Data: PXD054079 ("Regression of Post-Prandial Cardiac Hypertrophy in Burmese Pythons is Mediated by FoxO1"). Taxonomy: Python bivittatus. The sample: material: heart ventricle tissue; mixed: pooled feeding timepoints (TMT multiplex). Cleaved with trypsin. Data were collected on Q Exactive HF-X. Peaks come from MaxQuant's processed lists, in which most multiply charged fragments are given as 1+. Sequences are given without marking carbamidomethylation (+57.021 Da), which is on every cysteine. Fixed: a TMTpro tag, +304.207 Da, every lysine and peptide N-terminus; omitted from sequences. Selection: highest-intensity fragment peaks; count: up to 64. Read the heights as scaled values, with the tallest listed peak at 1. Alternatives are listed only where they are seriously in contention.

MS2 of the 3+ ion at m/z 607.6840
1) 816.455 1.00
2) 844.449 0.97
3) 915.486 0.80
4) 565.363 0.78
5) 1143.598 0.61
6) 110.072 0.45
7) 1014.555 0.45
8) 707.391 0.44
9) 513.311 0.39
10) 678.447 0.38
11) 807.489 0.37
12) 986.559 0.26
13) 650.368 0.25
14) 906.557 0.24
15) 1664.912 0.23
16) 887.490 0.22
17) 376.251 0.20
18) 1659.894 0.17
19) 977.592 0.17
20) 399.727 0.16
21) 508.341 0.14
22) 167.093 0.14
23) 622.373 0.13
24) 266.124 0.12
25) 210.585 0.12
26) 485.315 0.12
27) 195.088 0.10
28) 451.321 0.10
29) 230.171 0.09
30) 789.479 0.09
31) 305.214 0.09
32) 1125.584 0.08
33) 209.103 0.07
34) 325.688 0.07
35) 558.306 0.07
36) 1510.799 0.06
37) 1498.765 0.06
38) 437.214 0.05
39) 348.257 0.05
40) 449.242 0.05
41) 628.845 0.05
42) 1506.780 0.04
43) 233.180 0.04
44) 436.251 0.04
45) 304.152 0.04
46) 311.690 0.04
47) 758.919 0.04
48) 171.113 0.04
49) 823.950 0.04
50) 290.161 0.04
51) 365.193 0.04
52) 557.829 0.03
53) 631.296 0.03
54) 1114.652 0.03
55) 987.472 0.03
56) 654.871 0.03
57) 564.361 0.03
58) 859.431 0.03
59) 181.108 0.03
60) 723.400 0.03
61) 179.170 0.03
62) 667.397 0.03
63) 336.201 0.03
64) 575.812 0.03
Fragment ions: {"451.321": "y1 +K", "508.341": "y2 +G", "565.363": "y3 +G", "678.447": "y4 +I", "807.489": "y5 +E", "906.557": "y6 +V", "977.592": "y7 +A", "1114.652": "y8 +H", "557.829": "y8++", "654.871": "y10++ +HG", "723.400": "y11++ +H", "376.251": "b1 +A", "513.311": "b2 +H", "650.368": "b3 +H", "325.688": "b3++", "707.391": "b4 +G", "844.449": "b5 +H", "915.486": "b6 +A", "1014.555": "b7 +V", "1143.598": "b8 +E", "628.845": "b9++ +I", "789.479": "y5-H2O", "449.242": "b6-H2O++", "1125.584": "b8-H2O", "348.257": "a1", "485.315": "a2", "622.373": "a3", "816.455": "a5", "887.490": "a6", "986.559": "a7", "167.093": "int. HG-CO", "171.113": "int. AV", "181.108": "int. HA-CO", "195.088": "int. HG", "209.103": "int. HA", "266.124": "int. GHA", "365.193": "int. GHAV", "437.214": "int. HAVE", "110.072": "imm(H)", "305.214": "cleaved tag"}
Peptide call: AHHGHAVEIGGK (firm, 99%)
PTMs: only the fixed ones
Formula: C68[13C]14H131N21[15N]4O21
Calculated mass: 1820.0302 Da
Mass error: -0.0 ppm
Matched intensity: 87%
Backbone bonds with an ion: 11 of 11
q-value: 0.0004
Observed mass: 1820.030 Da
Order taken from the database: none